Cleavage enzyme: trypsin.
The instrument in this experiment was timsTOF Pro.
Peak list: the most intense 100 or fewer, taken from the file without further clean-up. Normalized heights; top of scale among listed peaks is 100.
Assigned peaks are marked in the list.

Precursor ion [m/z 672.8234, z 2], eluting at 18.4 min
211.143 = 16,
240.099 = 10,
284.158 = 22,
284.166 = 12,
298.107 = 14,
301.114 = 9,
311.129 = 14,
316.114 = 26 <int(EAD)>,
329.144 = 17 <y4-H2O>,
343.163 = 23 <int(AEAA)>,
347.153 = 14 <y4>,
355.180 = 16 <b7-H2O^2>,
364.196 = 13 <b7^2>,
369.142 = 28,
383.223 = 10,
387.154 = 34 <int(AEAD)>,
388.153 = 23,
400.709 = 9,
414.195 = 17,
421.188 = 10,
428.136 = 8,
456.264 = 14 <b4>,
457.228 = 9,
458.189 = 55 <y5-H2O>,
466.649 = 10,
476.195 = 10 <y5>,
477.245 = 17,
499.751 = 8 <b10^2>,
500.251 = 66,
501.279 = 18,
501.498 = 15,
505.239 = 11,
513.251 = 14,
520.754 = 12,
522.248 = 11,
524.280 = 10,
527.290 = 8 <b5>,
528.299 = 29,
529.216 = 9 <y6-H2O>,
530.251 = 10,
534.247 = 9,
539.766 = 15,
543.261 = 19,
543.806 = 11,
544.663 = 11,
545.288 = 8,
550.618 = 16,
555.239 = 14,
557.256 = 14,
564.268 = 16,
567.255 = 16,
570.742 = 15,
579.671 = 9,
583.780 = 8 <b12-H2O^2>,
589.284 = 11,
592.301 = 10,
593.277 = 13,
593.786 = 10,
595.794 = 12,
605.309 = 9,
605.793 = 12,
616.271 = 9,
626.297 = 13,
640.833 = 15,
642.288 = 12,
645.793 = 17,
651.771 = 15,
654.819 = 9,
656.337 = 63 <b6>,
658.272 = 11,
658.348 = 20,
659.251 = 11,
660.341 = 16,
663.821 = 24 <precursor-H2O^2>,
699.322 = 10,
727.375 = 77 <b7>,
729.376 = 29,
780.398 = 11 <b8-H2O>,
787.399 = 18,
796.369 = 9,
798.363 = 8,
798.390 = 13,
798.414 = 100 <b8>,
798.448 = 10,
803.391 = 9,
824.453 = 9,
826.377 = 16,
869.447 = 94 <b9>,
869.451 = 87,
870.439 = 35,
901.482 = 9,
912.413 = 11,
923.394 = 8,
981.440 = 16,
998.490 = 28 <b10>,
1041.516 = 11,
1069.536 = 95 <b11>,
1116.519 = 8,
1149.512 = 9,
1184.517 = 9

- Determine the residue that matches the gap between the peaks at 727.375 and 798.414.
  The observed gap, 71.039, agrees with the residue mass of alanine (A), 71.037.

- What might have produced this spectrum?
  ARVEAEAAAEADAA, firm

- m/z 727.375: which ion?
  m/z 727.375 corresponds to b7, i.e. the first 7 residues (ARVEAEA), charge 1+.

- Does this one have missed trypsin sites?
  1 altogether: after R2.

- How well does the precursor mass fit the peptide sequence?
  Expected m/z 672.8231; deviation +0.4 ppm.